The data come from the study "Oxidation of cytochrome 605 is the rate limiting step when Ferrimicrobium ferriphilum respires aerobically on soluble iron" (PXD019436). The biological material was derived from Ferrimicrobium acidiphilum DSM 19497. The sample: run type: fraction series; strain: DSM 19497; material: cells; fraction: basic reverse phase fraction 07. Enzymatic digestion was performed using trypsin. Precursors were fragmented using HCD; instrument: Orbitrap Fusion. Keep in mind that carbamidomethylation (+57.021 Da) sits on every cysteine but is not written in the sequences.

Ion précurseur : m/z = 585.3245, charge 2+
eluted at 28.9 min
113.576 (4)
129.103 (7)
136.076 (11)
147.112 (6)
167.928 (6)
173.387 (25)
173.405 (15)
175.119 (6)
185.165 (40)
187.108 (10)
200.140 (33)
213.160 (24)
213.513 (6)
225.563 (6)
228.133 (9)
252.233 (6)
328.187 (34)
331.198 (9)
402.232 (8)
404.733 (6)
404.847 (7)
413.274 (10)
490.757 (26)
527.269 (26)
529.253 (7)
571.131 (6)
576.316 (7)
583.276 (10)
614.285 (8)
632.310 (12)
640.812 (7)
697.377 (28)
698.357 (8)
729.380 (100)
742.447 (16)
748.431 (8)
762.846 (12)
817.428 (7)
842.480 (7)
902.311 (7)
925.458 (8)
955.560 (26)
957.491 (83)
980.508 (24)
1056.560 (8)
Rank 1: LVDLPGEVAEK
Probability correct: 99%
Competing matches: none
Modified residues: none
Chemical formula: C52H88N12O18
Calculated monoisotopic mass: 1168.6340 Da
Mass error: +0.4 ppm
Cleavages seen: 5 of 10
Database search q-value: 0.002
Protein's organism: Ferrimicrobium acidiphilum
Stretches of unproven order: P5-E10
Peaks accounted for:
113.576 (4) <?>
129.103 (7) <y_1-H2O>
136.076 (11) <?>
147.112 (6) <y_1>
167.928 (6) <?>
173.387 (25) <?>
173.405 (15) <?>
175.119 (6) <?>
185.165 (40) <a_2>
187.108 (10) <?>
200.140 (33) <?>
213.160 (24) <b_2>
213.513 (6) <?>
225.563 (6) <?>
228.133 (9) <?>
252.233 (6) <?>
328.187 (34) <b_3>
331.198 (9) <?>
402.232 (8) <?>
404.733 (6) <?>
404.847 (7) <?>
413.274 (10) <?>
490.757 (26) <?>
527.269 (26) <?>
529.253 (7) <?>
571.131 (6) <?>
576.316 (7) <precursor-H2O^2>
583.276 (10) <internal PGEVAE>
614.285 (8) <?>
632.310 (12) <?>
640.812 (7) <?>
697.377 (28) <?>
698.357 (8) <?>
729.380 (100) <y_7>
742.447 (16) <?>
748.431 (8) <?>
762.846 (12) <?>
817.428 (7) <?>
842.480 (7) <?>
902.311 (7) <?>
925.458 (8) <?>
955.560 (26) <?>
957.491 (83) <y_9>
980.508 (24) <?>
1056.560 (8) <y_10>